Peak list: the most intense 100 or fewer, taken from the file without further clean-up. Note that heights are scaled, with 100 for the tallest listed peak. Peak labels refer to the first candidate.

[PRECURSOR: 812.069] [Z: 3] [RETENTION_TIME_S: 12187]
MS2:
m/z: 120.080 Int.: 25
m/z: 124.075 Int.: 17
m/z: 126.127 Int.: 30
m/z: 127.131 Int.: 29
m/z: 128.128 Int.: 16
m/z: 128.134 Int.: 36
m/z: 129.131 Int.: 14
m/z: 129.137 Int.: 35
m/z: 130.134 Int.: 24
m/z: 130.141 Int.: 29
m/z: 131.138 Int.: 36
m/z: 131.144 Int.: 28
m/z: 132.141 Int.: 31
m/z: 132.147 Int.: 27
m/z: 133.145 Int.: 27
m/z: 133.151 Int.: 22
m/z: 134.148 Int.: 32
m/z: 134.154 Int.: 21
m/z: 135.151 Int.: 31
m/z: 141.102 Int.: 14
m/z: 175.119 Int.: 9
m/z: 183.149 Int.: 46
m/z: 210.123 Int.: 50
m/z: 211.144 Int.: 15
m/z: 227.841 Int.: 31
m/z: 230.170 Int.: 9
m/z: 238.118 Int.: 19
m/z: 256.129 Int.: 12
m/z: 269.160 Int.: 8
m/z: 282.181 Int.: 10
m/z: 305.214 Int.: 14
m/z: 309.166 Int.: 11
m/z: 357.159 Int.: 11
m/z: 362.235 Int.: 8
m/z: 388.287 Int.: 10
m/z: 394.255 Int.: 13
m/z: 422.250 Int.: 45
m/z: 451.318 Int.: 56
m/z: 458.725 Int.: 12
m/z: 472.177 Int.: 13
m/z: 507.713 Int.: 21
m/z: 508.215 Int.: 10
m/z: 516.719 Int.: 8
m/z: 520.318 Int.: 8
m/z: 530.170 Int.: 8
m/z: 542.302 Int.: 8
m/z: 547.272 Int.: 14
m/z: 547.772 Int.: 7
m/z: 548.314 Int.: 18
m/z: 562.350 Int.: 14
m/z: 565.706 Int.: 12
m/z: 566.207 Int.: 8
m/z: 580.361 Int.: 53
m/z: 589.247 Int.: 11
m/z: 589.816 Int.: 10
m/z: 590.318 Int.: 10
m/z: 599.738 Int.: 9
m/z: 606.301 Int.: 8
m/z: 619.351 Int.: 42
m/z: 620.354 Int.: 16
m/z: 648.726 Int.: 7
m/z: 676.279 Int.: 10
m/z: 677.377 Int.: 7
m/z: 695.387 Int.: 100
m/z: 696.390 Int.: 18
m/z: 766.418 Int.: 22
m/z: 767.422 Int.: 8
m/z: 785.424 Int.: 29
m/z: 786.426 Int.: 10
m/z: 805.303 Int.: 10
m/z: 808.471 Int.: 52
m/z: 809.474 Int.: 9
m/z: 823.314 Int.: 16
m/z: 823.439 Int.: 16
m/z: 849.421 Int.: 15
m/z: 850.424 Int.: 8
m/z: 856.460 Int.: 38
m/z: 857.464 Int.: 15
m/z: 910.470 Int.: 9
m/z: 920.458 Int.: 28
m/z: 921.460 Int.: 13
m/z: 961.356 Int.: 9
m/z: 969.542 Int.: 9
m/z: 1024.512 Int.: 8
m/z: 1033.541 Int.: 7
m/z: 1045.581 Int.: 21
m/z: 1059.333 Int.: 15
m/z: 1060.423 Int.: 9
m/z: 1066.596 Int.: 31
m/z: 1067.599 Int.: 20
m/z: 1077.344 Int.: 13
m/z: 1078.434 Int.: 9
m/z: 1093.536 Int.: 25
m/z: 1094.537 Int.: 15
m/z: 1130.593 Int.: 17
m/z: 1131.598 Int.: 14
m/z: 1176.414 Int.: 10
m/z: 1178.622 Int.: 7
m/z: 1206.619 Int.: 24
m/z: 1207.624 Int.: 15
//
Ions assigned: 120.080 immonium F | 126.127 reporter | 127.131 reporter | 128.128 reporter | 128.134 reporter | 129.131 reporter | 129.137 reporter | 130.134 reporter | 130.141 reporter | 131.138 reporter | 131.144 reporter | 132.141 reporter | 132.147 reporter | 133.145 reporter | 133.151 reporter | 134.148 reporter | 134.154 reporter | 135.151 reporter | 175.119 y1+ | 282.181 internal PIA | 305.214 whole tag | 362.235 b1+ | 520.318 a2+ | 542.302 y6-CH4SO+ | 548.314 b2+ | 606.301 y6+ | 619.351 b3+ | 620.354 b3+ M+1 | 766.418 b4+ | 767.422 b4+ M+1 | 785.424 y9-CH4SO+ | 786.426 y9-CH4SO+ M+1 | 823.439 b5+ | 849.421 y9+ | 850.424 y9+ M+1 | 856.460 y10-CH4SO+ | 857.464 y10-CH4SO+ M+1 | 910.470 b6+ | 920.458 y10+ | 921.460 y10+ M+1 | 969.542 y11-CH4SO+ | 1024.512 b7+ | 1033.541 y11+ | 1066.596 y12-CH4SO+ | 1067.599 y12-CH4SO+ M+1 | 1093.536 b8-H3PO4+ | 1094.537 b8-H3PO4+ M+1 | 1130.593 y12+ | 1131.598 y12+ M+1 | 1206.619 b9-H3PO4+ | 1207.624 b9-H3PO4+ M+1
Assignment: (+304.21)-GWAFGSNS(+79.97)LPIAGSVGM(+15.99)GVAR (confidence 98%)
Formula: C98[13C]7H166N27[15N]2O33PS; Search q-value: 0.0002; Protein match: Protein Smaug homolog 2 (SAMD4B, Q5PRF9); Residues the ladder does not order: S8-L9, G13-V15, G16-A20

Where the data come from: The sample was prepared from Homo sapiens. Conditions of this sample: method: TMTpro 18-plex, Orbitrap HCD MS2. Protease used: trypsin. Fragmented using HCD.